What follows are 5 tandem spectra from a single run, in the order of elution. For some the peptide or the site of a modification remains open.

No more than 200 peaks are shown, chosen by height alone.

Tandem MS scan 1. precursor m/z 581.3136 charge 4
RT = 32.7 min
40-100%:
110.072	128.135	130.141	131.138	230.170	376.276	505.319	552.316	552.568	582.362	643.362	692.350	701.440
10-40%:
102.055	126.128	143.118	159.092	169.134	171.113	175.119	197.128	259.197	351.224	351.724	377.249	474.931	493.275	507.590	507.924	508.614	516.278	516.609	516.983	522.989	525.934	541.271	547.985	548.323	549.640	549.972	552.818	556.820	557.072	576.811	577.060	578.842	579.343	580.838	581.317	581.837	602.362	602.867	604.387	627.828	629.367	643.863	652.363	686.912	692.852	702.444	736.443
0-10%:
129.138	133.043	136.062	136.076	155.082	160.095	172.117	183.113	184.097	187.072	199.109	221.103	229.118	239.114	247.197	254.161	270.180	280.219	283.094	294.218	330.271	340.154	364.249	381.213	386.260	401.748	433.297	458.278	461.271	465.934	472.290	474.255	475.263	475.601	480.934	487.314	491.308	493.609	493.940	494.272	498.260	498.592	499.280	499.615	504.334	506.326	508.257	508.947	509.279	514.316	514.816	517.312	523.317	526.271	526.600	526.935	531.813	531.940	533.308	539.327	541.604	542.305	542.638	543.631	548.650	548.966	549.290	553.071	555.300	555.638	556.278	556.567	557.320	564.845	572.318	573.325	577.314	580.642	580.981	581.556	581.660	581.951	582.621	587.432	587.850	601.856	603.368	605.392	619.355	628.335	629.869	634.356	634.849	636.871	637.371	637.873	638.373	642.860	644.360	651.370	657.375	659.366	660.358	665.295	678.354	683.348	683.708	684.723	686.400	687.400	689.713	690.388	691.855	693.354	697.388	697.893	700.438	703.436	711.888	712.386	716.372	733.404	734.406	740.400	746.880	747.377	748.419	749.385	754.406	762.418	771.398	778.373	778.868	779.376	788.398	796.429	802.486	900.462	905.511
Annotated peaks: 376.28 = y1, 505.32 = y2, 604.39 = y3, 701.44 = y4, 351.22 = y4²⁺, 802.49 = y5, 401.75 = y5²⁺, 749.39 = y11²⁺, 587.43 = b1, 294.22 = b1²⁺, 627.83 = b7²⁺, 692.35 = b8²⁺, 507.59 = b9³⁺, 541.27 = b10³⁺, 461.27 = y6-H2O²⁺, 364.25 = b3-H3PO4²⁺, 514.32 = b6-H3PO4²⁺, 578.84 = b7-H3PO4²⁺, 643.36 = b8-H3PO4²⁺, 683.35 = b8-H2O²⁺, 711.89 = b9-H3PO4²⁺, 762.42 = b10-H3PO4²⁺, 900.46 = b12-H2O²⁺, 556.82 = prec-H3PO4⁴⁺, 576.81 = prec-H2O⁴⁺, 577.06 = prec-NH3⁴⁺, 581.32 = prec⁴⁺, 169.13 = internal-PV-CO, 171.11 = internal-TP-CO, 197.13 = internal-PV, 199.11 = internal-TP, 221.10 = internal-HT-H2O, 229.12 = internal-VE, 239.11 = internal-HT, 102.06 = immonium E, 110.07 = immonium H, 230.17 = intact tag, 126.13 = tag reporter, 128.14 = tag reporter, 129.14 = tag reporter, 130.14 = tag reporter, 131.14 = tag reporter, 172.12 = internal-TP-CO M+1, 351.72 = y4²⁺ M+1, 506.33 = y2 M+1, 507.92 = b9³⁺ M+1, 508.26 = b9³⁺ M+2, 514.82 = b6-H3PO4²⁺ M+1, 541.60 = b10³⁺ M+1, 557.07 = prec-H3PO4⁴⁺ M+1, 557.32 = prec-H3PO4⁴⁺ M+2, 577.31 = prec-NH3⁴⁺ M+1, 579.34 = b7-H3PO4²⁺ M+1, 605.39 = y3 M+1, 628.34 = b7²⁺ M+1, 643.86 = b8-H3PO4²⁺ M+1, 644.36 = b8-H3PO4²⁺ M+2, 692.85 = b8²⁺ M+1, 693.35 = b8²⁺ M+2, 702.44 = y4 M+1, 712.39 = b9-H3PO4²⁺ M+1
Possible identities: {"[+229.1629]-K[+229.1629]AS[+79.9663]VSNEEHTPVEK[+229.1629]": "90%", "[+229.1629]-K[+229.1629]ASVS[+79.9663]NEEHTPVEK[+229.1629]": "5%"}
The fragments leave the site open.

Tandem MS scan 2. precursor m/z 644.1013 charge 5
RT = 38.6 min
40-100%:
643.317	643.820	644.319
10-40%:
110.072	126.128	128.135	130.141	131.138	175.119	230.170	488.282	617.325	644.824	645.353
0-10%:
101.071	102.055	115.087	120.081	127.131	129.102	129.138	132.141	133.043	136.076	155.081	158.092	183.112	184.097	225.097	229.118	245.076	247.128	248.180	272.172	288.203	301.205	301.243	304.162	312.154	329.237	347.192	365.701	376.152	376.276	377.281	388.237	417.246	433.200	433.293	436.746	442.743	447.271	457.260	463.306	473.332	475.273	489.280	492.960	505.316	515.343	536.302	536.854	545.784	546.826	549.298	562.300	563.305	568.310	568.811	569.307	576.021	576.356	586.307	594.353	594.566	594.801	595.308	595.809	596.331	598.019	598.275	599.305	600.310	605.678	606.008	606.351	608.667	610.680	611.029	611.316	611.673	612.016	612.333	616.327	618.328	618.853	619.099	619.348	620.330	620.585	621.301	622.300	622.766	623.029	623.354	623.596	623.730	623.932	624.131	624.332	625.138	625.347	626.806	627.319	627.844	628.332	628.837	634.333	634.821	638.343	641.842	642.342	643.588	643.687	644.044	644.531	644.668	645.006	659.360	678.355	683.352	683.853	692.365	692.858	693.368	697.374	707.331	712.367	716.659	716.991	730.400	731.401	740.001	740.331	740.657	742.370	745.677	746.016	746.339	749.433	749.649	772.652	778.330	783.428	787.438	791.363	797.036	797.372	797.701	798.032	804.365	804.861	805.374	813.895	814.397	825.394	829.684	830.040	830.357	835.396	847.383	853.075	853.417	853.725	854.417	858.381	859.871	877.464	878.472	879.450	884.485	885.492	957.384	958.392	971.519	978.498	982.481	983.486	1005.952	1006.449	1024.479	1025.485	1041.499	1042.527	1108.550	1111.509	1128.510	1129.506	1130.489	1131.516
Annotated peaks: 175.12 = y1, 288.20 = y2, 417.25 = y3, 488.28 = y4, 617.33 = y5, 730.40 = y6, 365.70 = y6²⁺, 787.44 = y7, 884.49 = y8, 442.74 = y8²⁺, 971.52 = y9, 804.37 = y14²⁺, 301.21 = b1, 388.24 = b2, 475.27 = b3, 562.30 = b4, 659.36 = b5, 436.75 = b7²⁺, 778.33 = b19³⁺, 829.68 = b21³⁺, 158.09 = y1-NH3, 599.31 = y5-H2O, 600.31 = y5-NH3, 545.78 = y10-H2O²⁺, 859.87 = y15-NH3²⁺, 457.26 = b3-H2O, 568.31 = b10-H3PO4²⁺, 641.84 = b11-H3PO4²⁺, 692.37 = b12-H3PO4²⁺, 813.90 = b14-H3PO4²⁺, 1005.95 = b17-H3PO4²⁺, 447.27 = a3, 101.07 = immonium Q, 102.06 = immonium E, 110.07 = immonium H, 120.08 = immonium F, 133.04 = immonium C(cam), 230.17 = intact tag, 126.13 = tag reporter, 127.13 = tag reporter, 128.14 = tag reporter, 129.14 = tag reporter, 130.14 = tag reporter, 131.14 = tag reporter, 132.14 = tag reporter M+1, 563.31 = b4 M+1, 568.81 = b10-H3PO4²⁺ M+1, 569.31 = b10-H3PO4²⁺ M+2, 618.33 = y5 M+1, 642.34 = b11-H3PO4²⁺ M+1, 731.40 = y6 M+1, 804.86 = y14²⁺ M+1, 814.40 = b14-H3PO4²⁺ M+1, 885.49 = y8 M+1, 1006.45 = b17-H3PO4²⁺ M+1
Possible identities: {"[+229.1629]-ASSSPGRPPS[+79.9663]FTQDC[+57.0215]SHHSPGLEAEIR": "90%", "[+229.1629]-ASSS[+79.9663]PGRPPSFTQDC[+57.0215]SHHSPGLEAEIR": "5%"}
The fragments leave the site open.

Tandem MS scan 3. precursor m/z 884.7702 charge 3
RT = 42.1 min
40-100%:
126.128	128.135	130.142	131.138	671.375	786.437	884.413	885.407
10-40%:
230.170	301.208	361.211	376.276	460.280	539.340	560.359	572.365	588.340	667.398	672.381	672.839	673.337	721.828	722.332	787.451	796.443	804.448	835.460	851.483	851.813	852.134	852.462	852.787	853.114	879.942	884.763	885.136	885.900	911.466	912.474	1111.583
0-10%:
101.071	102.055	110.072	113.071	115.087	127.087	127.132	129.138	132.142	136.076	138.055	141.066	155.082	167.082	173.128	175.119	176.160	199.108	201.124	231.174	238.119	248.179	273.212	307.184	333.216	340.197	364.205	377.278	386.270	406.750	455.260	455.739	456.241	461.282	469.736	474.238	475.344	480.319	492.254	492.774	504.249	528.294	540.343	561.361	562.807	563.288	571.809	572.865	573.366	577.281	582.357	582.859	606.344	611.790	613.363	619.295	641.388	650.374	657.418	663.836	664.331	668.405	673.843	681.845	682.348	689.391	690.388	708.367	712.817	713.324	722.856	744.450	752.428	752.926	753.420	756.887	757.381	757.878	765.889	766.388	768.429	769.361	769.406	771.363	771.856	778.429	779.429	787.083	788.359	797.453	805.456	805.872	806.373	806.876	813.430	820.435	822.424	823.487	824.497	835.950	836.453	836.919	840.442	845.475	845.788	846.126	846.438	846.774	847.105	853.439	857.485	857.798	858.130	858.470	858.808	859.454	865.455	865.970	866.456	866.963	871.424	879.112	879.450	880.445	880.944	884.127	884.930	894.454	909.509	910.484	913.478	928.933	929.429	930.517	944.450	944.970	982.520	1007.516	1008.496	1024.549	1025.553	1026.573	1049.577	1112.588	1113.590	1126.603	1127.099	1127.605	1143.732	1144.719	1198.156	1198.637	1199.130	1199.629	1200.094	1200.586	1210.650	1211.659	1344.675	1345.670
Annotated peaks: 376.28 = y1, 539.34 = y2, 667.40 = y3, 796.44 = y4, 911.47 = y5, 1024.55 = y6, 1111.58 = y7, 1210.65 = y8, 386.27 = b1, 469.74 = b6²⁺, 577.28 = b9²⁺, 721.83 = b12²⁺, 771.36 = b13²⁺, 871.42 = b15²⁺, 928.93 = b16²⁺, 650.37 = y3-NH3, 778.43 = y4-H2O, 1007.52 = y6-NH3, 613.36 = b4-H3PO4, 307.18 = b4-H3PO4²⁺, 364.21 = b5-H3PO4²⁺, 504.25 = b7-H2O²⁺, 492.77 = b8-H3PO4²⁺, 528.29 = b9-H3PO4²⁺, 571.81 = b10-H3PO4²⁺, 611.79 = b10-H2O²⁺, 1344.68 = b12-H3PO4, 672.84 = b12-H3PO4²⁺, 712.82 = b12-H2O²⁺, 765.89 = b14-H3PO4²⁺, 805.87 = b14-H2O²⁺, 822.42 = b15-H3PO4²⁺, 879.94 = b16-H3PO4²⁺, 1008.50 = b18-H3PO4²⁺, 884.76 = prec³⁺, 101.07 = immonium Q, 102.06 = immonium E, 136.08 = immonium Y, 230.17 = intact tag, 126.13 = tag reporter, 127.13 = tag reporter, 128.14 = tag reporter, 129.14 = tag reporter, 130.14 = tag reporter, 131.14 = tag reporter, 132.14 = tag reporter M+1, 231.17 = intact tag M+1, 377.28 = y1 M+1, 540.34 = y2 M+1, 668.41 = y3 M+1, 673.34 = b12-H3PO4²⁺ M+1, 673.84 = b12-H3PO4²⁺ M+2, 713.32 = b12-H2O²⁺ M+1, 722.33 = b12²⁺ M+1, 766.39 = b14-H3PO4²⁺ M+1, 779.43 = y4-H2O M+1, 797.45 = y4 M+1, 806.37 = b14-H2O²⁺ M+1, 806.88 = b14-H2O²⁺ M+2, 880.45 = b16-H3PO4²⁺ M+1, 880.94 = b16-H3PO4²⁺ M+2, 912.47 = y5 M+1, 913.48 = y5 M+2, 929.43 = b16²⁺ M+1, 1025.55 = y6 M+1, 1112.59 = y7 M+1, 1113.59 = y7 M+2, 1211.66 = y8 M+1, 1345.67 = b12-H3PO4 M+1
Possible identities: {"[+229.1629]-RTGS[+79.9663]NISGASSDVSLDEQYK[+229.1629]": "80%", "[+229.1629]-RT[+79.9663]GSNISGASSDVSLDEQYK[+229.1629]": "15%"}
The fragments leave the site open.

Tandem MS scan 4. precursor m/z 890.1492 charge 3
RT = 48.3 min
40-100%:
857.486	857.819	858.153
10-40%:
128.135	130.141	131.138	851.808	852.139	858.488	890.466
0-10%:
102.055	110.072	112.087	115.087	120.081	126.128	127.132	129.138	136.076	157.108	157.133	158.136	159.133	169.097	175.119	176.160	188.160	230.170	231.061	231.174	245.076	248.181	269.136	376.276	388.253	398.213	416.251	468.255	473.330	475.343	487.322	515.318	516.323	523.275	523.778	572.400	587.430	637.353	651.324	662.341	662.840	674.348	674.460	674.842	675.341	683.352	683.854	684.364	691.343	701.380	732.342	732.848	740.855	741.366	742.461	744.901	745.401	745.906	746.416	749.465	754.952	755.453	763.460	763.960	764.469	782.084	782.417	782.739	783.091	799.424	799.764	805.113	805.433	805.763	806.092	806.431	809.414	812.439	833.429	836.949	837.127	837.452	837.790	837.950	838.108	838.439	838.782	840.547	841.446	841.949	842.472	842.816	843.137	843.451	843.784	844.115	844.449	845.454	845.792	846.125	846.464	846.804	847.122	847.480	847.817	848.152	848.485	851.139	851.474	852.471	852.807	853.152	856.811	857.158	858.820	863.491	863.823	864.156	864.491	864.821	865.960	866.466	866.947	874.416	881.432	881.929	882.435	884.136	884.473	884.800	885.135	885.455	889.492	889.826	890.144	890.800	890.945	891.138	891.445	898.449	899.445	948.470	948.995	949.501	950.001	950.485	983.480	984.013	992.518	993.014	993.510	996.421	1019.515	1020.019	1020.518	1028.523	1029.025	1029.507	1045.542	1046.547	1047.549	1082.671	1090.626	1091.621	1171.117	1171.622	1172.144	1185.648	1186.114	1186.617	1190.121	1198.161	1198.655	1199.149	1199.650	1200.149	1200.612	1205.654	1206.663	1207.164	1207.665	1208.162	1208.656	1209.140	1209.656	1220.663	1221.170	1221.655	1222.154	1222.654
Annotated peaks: 175.12 = y1, 651.32 = y6, 1045.54 = y10, 523.28 = y10²⁺, 701.38 = y13²⁺, 744.90 = y14²⁺, 809.41 = y15²⁺, 865.96 = y16²⁺, 587.43 = b1, 674.46 = b2, 157.11 = y1-H2O, 833.43 = y8-H2O, 1028.52 = y10-NH3, 949.00 = y18-H3PO4²⁺, 992.52 = y19-H3PO4²⁺, 1082.67 = b6-H3PO4, 763.46 = b10-H3PO4²⁺, 857.49 = prec-H3PO4³⁺, 884.14 = prec-H2O³⁺, 890.14 = prec³⁺, 102.06 = immonium E, 112.09 = immonium R-NH3, 120.08 = immonium F, 230.17 = intact tag, 126.13 = tag reporter, 127.13 = tag reporter, 128.14 = tag reporter, 129.14 = tag reporter, 130.14 = tag reporter, 131.14 = tag reporter, 231.17 = intact tag M+1, 523.78 = y10²⁺ M+1, 745.40 = y14²⁺ M+1, 745.91 = y14²⁺ M+2, 763.96 = b10-H3PO4²⁺ M+1, 764.47 = b10-H3PO4²⁺ M+2, 857.82 = prec-H3PO4³⁺ M+1, 858.15 = prec-H3PO4³⁺ M+2, 858.49 = prec-H3PO4³⁺ M+3, 866.47 = y16²⁺ M+1, 884.47 = prec-H2O³⁺ M+1, 884.80 = prec-H2O³⁺ M+2, 885.14 = prec-H2O³⁺ M+3, 949.50 = y18-H3PO4²⁺ M+1, 950.00 = y18-H3PO4²⁺ M+2, 993.01 = y19-H3PO4²⁺ M+1, 993.51 = y19-H3PO4²⁺ M+2, 1046.55 = y10 M+1, 1047.55 = y10 M+2
Possible identities: {"[+229.1629]-K[+229.1629]SPS[+79.9663]LESLSRPPSLGFGNTR": "75%", "[+229.1629]-K[+229.1629]S[+79.9663]PSLESLSRPPSLGFGNTR": "15%"}
The fragments leave the site open.

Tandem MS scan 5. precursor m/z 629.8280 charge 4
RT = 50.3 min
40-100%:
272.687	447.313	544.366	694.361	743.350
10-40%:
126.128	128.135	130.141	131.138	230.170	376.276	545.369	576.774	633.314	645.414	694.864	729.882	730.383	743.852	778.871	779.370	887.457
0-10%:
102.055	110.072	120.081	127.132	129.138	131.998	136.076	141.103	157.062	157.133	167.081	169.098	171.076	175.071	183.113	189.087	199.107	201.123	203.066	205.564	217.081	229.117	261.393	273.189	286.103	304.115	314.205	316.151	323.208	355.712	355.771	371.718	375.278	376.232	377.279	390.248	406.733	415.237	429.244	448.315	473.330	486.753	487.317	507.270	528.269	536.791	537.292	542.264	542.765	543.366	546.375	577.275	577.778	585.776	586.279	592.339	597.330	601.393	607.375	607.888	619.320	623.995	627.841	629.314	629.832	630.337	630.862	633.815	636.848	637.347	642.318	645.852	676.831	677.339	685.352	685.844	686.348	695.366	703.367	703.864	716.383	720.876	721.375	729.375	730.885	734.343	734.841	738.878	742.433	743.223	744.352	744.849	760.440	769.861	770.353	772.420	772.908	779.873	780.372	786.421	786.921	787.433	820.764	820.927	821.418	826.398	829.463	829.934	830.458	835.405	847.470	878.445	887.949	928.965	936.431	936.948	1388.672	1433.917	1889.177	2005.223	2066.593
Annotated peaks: 376.28 = y1, 447.31 = y2, 544.37 = y3, 272.69 = y3²⁺, 645.41 = y4, 323.21 = y4²⁺, 760.44 = y5, 847.47 = y6, 487.32 = b2, 542.26 = b7²⁺, 585.78 = b8²⁺, 642.32 = b9²⁺, 685.84 = b10²⁺, 743.35 = b11²⁺, 778.87 = b12²⁺, 835.41 = b13²⁺, 936.43 = b15²⁺, 314.21 = y4-H2O²⁺, 742.43 = y5-H2O, 371.72 = y5-H2O²⁺, 829.46 = y6-H2O, 415.24 = y6-H2O²⁺, 772.42 = y13-H2O²⁺, 772.91 = y13-NH3²⁺, 355.71 = b5-H3PO4²⁺, 429.24 = b6-H3PO4²⁺, 536.79 = b8-H3PO4²⁺, 576.77 = b8-H2O²⁺, 633.31 = b9-H2O²⁺, 636.85 = b10-H3PO4²⁺, 676.83 = b10-H2O²⁺, 694.36 = b11-H3PO4²⁺, 734.34 = b11-H2O²⁺, 729.88 = b12-H3PO4²⁺, 769.86 = b12-H2O²⁺, 770.35 = b12-NH3²⁺, 786.42 = b13-H3PO4²⁺, 826.40 = b13-H2O²⁺, 829.93 = b14-H3PO4²⁺, 887.46 = b15-H3PO4²⁺, 141.10 = internal-PA-CO, 169.10 = internal-PA, 175.07 = internal-SD-CO, 183.11 = internal-SL-H2O, 189.09 = internal-DT-CO, 199.11 = internal-TP, 201.12 = internal-SL, 203.07 = internal-SD, 217.08 = internal-DT, 286.10 = internal-SDT-H2O, 304.12 = internal-SDT, 316.15 = internal-LSD, 120.08 = immonium F, 230.17 = intact tag, 126.13 = tag reporter, 127.13 = tag reporter, 128.14 = tag reporter, 129.14 = tag reporter, 130.14 = tag reporter, 131.14 = tag reporter, 273.19 = y3²⁺ M+1, 377.28 = y1 M+1, 448.32 = y2 M+1, 537.29 = b8-H3PO4²⁺ M+1, 542.77 = b7²⁺ M+1, 545.37 = y3 M+1, 546.38 = y3 M+2, 577.28 = b8-H2O²⁺ M+1, 577.78 = b8-H2O²⁺ M+2, 586.28 = b8²⁺ M+1, 633.82 = b9-H2O²⁺ M+1, 637.35 = b10-H3PO4²⁺ M+1, 677.34 = b10-H2O²⁺ M+1, 686.35 = b10²⁺ M+1, 694.86 = b11-H3PO4²⁺ M+1, 695.37 = b11-H3PO4²⁺ M+2, 730.38 = b12-H3PO4²⁺ M+1, 730.89 = b12-H3PO4²⁺ M+2, 734.84 = b11-H2O²⁺ M+1, 743.85 = b11²⁺ M+1, 744.35 = b11²⁺ M+2, 744.85 = b11²⁺ M+3, 779.37 = b12²⁺ M+1, 779.87 = b12²⁺ M+2, 780.37 = b12²⁺ M+3, 786.92 = b13-H3PO4²⁺ M+1
Possible identities: {"[+229.1629]-TRPGS[+79.9663]FQSLSDALSDTPAK[+229.1629]": "98%"}

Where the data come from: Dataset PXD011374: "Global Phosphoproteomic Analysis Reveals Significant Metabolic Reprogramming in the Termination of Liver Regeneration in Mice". Organism: Mus musculus. Liver lysed in 8 M urea, reduced, alkylated and trypsin-digested. Peptides TMT-labelled and pooled, fractionated by high-pH reverse-phase HPLC into 12 fractions, IMAC phosphopeptide enrichment, then LC-MS/MS on a Q Exactive Plus. Sample details: material: liver; extract: phosphopeptides (IMAC enrichment). Protein digestion was performed with trypsin. The instrument was Q Exactive Plus, and the fragmentation method was HCD.